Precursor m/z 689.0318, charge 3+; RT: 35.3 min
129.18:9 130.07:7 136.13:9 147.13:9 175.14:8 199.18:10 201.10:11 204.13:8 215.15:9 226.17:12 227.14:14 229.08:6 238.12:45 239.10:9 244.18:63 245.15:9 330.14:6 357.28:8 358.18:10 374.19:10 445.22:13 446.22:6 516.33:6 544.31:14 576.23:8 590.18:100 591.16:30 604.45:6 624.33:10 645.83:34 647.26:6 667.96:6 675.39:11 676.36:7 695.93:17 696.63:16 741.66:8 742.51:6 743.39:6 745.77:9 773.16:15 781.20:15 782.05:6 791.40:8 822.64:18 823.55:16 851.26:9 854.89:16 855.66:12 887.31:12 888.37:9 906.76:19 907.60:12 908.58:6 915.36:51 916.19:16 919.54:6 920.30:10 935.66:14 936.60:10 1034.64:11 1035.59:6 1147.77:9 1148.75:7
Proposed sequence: MPEM(ox)AVPDVRLPEVQLPK
Estimated confidence: 0.95
Modifications: oxidation on M4
Calculated mass: 2064.0748 Da
Mass error: -0.6 ppm
Matched intensity: 43%
Bonds covered: 11 of 17
From protein: Periaxin (Prx, O55103)
Location: 622-639
Neutral mass: 2064.074 Da
Marked peaks: 590.18 = y10^2 | 244.18 = y2 | 645.83 = y17^3 | 695.93 = y12^2 | 854.89 = b15^2 or y15^2 | 781.20 = y14^2 | 227.14 = y2-NH3 | 226.17 = y2-H2O | 887.31 = b8 | 675.39 = b6 | 201.10 = a2 | 358.18 = b3 | 745.77 = y13^2 | 147.13 = y1 | 129.18 = y1-H2O | 357.28 = y3 | 741.66 = b13^2 | 576.23 = b5 | 229.08 = b2 | 330.14 = a3 | 667.96 = b12-H2O^2

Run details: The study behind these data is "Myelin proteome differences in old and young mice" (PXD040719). Sample organism: Mus musculus. Sample details: strain: C57BL/6J; material: sciatic nerve myelin fraction (pooled nerves); extract: myelin isolated by sucrose gradient ultracentrifugation. Enzymatic digestion was performed using trypsin. Acquisition: HCD on Orbitrap Fusion Lumos. Fragment masses are of low resolution, good to about 0.5 m/z.